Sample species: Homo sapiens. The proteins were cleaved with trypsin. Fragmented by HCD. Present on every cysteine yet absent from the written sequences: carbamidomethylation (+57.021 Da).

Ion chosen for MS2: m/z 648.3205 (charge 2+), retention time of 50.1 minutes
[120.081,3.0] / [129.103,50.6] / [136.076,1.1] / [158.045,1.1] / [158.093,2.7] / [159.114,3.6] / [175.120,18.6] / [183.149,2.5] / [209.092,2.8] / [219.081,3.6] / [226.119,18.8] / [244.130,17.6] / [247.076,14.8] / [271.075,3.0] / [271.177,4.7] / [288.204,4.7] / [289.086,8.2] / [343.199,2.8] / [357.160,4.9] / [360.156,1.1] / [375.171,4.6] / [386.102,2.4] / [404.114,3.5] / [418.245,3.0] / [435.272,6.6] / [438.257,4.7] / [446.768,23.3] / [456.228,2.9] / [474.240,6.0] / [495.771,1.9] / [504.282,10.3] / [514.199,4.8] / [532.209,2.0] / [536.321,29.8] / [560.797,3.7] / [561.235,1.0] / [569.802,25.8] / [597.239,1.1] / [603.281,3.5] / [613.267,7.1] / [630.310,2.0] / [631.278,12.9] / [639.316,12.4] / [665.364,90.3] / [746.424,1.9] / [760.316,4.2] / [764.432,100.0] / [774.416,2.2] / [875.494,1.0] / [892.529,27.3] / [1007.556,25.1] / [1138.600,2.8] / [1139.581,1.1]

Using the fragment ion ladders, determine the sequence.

Precursor neutral mass is 1294.626 Da (m/z 648.3205, charge state 2+).

Here is the y series, read from the C-terminus and starting from water plus a proton (19.018):
y1 175.120: +156.102 = R
y2 288.204: +113.084 = L/I
y3 435.272: +147.068 = F
y4 536.321: +101.049 = T
y5 665.364: +129.043 = E
y6 764.432: +99.068 = V
y7 892.529: +128.097 = K
y8 1007.556: +115.027 = D
y9 1138.600: +131.044 = M
Remaining mass between the last y ion and MH+: 157.03 = D with the terminal +42.01

b ladder, read from the N-terminal end, beginning with a proton (1.007):
b1 158.045: +157.038 = D with the terminal +42.01
b2 289.086: +131.041 = M
b3 404.114: +115.028 = D
b4 532.209: +128.095 = K
b5 631.278: +99.069 = V
b6 760.316: +129.038 = E

[+42.0106]-DMDKVETFLR is the matched peptide, and its calculated mass is 1294.623 Da. The masses do not tell L from I, so that choice is not read from the ladders.

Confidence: firm
Fragment ions: [(120.081, "Imm-F"), (158.045, "b_1"), (158.093, "y_1-NH3"), (175.120, "y_1"), (219.081, "int MD-CO"), (244.130, "int DK"), (247.076, "int MD"), (271.075, "b_2-H2O"), (271.177, "y_2-NH3"), (288.204, "y_2"), (289.086, "b_2"), (343.199, "int DKV"), (375.171, "int MDK"), (386.102, "b_3-H2O"), (404.114, "b_3"), (418.245, "y_3-NH3"), (435.272, "y_3"), (438.257, "y_7-NH3++"), (446.768, "y_7++"), (474.240, "int MDKV"), (495.771, "y_8-NH3++"), (504.282, "y_8++"), (514.199, "b_4-H2O"), (532.209, "b_4"), (536.321, "y_4"), (560.797, "y_9-H2O++"), (569.802, "y_9++"), (603.281, "a_5"), (613.267, "b_5-H2O"), (631.278, "b_5"), (639.316, "prec-H2O++"), (665.364, "y_5"), (746.424, "y_6-H2O"), (760.316, "b_6"), (764.432, "y_6"), (875.494, "y_7-NH3"), (892.529, "y_7"), (1007.556, "y_8"), (1138.600, "y_9")]